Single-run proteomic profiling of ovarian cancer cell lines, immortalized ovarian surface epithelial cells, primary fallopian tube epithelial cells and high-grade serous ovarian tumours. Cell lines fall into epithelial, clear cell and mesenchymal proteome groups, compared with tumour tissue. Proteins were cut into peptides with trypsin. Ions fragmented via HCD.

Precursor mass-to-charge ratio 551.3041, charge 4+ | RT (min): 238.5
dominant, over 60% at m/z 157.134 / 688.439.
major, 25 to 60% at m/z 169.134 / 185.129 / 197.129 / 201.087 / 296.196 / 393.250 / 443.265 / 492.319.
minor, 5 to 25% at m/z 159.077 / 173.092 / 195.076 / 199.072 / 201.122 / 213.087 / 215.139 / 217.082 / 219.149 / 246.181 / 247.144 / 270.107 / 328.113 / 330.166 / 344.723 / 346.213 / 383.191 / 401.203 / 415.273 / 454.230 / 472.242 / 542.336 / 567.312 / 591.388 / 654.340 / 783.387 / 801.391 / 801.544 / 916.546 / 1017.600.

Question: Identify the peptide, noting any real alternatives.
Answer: ALEGTLSELAAETDLPVVFVK
ID confidence: 99%

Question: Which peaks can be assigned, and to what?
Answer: a2 (157.13), internal GT (159.08), internal AE-28 (173.09), b2 (185.13), y3^2+ (197.13), internal SE-18 (199.07), internal AE (201.09), internal LS (201.12), internal TL (215.14), internal SE (217.08), internal VF-28 (219.15), y2 (246.18), internal VF (247.14), y5^2+ (296.20), internal LSE (330.17), y6^2+ (344.72), internal VVF (346.21), y3 (393.25), internal LEGT (401.20), internal PVVF (443.27), b5-18 (454.23), b5 (472.24), y4 (492.32), internal PVVFV (542.34), b6-18 (567.31), y5 (591.39), b7-18 (654.34), y6 (688.44), b8-18 (783.39), y8 (916.55), y9 (1017.60)

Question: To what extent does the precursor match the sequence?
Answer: The mass error is +1.9 ppm, as the calculated m/z is 551.3031.

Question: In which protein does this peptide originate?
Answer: Thioredoxin reductase 1, cytoplasmic (TXNRD1, Q16881), residues 106 to 126.